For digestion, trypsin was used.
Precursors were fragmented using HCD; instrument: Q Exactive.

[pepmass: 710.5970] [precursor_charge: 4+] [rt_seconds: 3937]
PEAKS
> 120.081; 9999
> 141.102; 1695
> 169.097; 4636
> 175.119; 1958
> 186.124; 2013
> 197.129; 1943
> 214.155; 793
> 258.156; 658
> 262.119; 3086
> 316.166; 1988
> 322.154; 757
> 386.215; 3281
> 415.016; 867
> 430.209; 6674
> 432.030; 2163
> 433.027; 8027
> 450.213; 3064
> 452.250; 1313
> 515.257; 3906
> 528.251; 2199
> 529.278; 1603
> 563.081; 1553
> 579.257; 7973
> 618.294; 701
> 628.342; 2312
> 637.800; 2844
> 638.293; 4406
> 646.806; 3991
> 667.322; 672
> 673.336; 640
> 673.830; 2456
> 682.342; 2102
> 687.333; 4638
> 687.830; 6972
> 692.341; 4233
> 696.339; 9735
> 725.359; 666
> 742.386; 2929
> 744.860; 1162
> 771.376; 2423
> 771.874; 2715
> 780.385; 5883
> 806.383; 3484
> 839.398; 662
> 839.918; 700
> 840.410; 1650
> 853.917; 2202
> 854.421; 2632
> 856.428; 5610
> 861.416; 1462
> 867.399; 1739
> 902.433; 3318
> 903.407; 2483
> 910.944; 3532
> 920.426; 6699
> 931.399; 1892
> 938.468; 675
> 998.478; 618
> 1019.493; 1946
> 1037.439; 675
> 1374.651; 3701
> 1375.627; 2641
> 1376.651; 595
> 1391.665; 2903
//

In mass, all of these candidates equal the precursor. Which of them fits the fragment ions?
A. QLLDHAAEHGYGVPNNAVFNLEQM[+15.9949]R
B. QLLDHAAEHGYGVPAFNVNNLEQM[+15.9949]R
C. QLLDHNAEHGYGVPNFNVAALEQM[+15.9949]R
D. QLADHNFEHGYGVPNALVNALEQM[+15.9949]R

Result: B, QLLDHAAEHGYGVPAFNVNNLEQM[+15.9949]R. b and y ions matched: 11 for A, 16 for B, 5 for C and 5 for D.

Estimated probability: 99%
Peak labels:
mz,ion
175.119,y1
322.154,y2
450.213,y3
579.257,y4
692.341,y5
806.383,y6
920.426,y7
1019.493,y8
618.294,b11(2+)
646.806,b12(2+)
1391.665,b13
696.339,b13(2+)
744.860,b14(2+)
780.385,b15(2+)
853.917,b16(2+)
910.944,b17(2+)
258.156,y2-64
386.215,y3-64
515.257,y4-64
628.342,y5-64
742.386,y6-64
856.428,y7-64
903.407,y7-17
667.322,y11-18(2+)
452.250,b4-18
861.416,b8-17
998.478,b9-17
528.251,b10-17(2+)
637.800,b12-18(2+)
638.293,b12-17(2+)
1374.651,b13-17
687.333,b13-18(2+)
687.830,b13-17(2+)
771.376,b15-18(2+)
771.874,b15-17(2+)
902.433,b17-17(2+)
214.155,a2
141.102,PA-28 internal
169.097,PA internal
197.129,VP internal
262.119,FN internal
316.166,PAF internal
430.209,PAFN internal
529.278,PAFNV internal
120.081,imm F
854.421,b16(2+) iso1